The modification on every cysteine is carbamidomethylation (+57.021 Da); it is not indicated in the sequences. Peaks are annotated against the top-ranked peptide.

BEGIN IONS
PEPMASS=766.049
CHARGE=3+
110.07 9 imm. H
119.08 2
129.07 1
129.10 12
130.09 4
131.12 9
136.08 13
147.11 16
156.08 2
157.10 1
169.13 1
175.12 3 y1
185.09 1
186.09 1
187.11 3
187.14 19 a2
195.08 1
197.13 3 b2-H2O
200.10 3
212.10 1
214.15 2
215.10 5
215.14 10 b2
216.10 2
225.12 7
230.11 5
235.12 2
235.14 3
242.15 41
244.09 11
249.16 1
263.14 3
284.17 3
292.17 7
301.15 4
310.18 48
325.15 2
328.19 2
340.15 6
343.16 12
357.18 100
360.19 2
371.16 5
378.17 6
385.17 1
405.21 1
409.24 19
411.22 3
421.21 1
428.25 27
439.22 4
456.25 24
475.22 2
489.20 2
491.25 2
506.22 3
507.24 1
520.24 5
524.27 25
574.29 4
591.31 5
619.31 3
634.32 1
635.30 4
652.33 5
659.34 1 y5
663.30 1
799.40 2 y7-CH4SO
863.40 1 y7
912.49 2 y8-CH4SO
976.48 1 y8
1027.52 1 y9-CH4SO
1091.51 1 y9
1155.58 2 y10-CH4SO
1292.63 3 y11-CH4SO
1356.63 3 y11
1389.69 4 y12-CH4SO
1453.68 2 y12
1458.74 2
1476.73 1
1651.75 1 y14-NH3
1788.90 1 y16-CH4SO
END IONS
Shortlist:
1. TLTQALQSPHQDLGM(ox)QNIER, probability 90%
Calculated mass: 2295.1277 Da; Backbone bonds with an ion: 8 of 19; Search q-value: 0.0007; Observed mass: 2295.125 Da

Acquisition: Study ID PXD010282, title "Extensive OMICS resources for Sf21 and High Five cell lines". The study's record names Spodoptera frugiperda and Trichoplusia ni. Experimental condition: strain: Sf21; material: cells; extract: tryptic peptides, high pH reversed-phase prefractionated; method: MaxQuant Andromeda peak list, HCD FTMS. Protease used: trypsin. Charge deconvolution was applied to those fragments whose charge was readable.